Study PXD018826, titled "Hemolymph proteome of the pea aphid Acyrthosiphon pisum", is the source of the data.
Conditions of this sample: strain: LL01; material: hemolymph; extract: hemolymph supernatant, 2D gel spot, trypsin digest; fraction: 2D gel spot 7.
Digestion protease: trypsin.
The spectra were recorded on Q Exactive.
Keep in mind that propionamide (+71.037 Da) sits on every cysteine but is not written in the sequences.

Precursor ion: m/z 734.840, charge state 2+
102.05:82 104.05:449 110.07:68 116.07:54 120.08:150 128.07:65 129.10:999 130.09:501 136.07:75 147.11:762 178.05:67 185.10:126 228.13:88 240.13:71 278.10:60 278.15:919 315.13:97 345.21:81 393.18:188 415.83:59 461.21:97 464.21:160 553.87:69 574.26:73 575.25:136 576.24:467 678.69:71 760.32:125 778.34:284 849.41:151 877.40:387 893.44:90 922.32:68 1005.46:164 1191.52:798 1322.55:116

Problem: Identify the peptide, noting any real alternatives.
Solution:
1. (fo)-RFEDTTVQADMK	0.85

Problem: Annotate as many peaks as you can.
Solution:
129.10 → y(1)-H2O
278.15 → y(2)
1191.52 → b(10)
147.11 → y(1)
130.09 → y(1)-NH3
576.24 → b(4)
104.05 → imm. M
877.40 → b(7)
778.34 → b(6)
393.18 → y(3)
1005.46 → b(8)
464.21 → y(4)
849.41 → a(7)
120.08 → imm. F
575.25 → y(5)-NH3
185.10 → b(1)
760.32 → b(6)-H2O
1322.55 → b(11)
461.21 → b(3)
315.13 → internal QAD
893.44 → y(8)
228.13 → internal VQ
102.05 → imm. E
574.26 → y(5)-H2O

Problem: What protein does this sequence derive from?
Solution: Heat shock 70 kDa protein cognate 4 (A0A8R2A6W2), residues 78 to 89.